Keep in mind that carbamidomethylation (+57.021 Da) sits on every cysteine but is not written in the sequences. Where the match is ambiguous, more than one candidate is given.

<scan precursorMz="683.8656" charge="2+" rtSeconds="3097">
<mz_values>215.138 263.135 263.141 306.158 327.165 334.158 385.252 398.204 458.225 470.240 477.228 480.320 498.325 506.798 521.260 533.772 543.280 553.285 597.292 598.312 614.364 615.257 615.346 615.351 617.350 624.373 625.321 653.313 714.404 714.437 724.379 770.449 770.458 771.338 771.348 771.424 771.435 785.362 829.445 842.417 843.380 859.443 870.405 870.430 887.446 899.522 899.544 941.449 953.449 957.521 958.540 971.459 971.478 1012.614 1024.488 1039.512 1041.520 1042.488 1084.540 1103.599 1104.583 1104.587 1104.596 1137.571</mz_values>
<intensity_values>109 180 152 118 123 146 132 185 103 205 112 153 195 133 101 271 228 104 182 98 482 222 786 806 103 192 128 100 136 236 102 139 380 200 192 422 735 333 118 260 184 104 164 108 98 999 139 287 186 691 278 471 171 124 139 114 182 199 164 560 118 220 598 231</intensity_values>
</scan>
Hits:
- YVFWGVPITQ[+0.9840]R 95%
Chemical formula: C67H95N15O16
Monoisotopic mass: 1365.7081 Da
Matched intensity: 18%
Cleavages seen: 5 of 10
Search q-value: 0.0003
Measured neutral mass: 1365.717 Da
Order taken from the database: Y1-V2, P7-R11
Ion assignments: 263.141 = b2, 598.312 = y5-NH3, 615.346 = y5, 653.313 = b5, 714.404 = y6, 771.435 = y7, 957.521 = y8, 1104.583 = y9

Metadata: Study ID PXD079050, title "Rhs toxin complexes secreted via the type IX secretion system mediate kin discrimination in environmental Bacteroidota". The sample was sourced from Chryseobacterium nematophagum. The sample: material: culture supernatant (secreted proteins); genotype: wild type; time: overnight culture; extract: TCA precipitation. Proteins were subjected to digestion with trypsin. Instrument: timsTOF HT.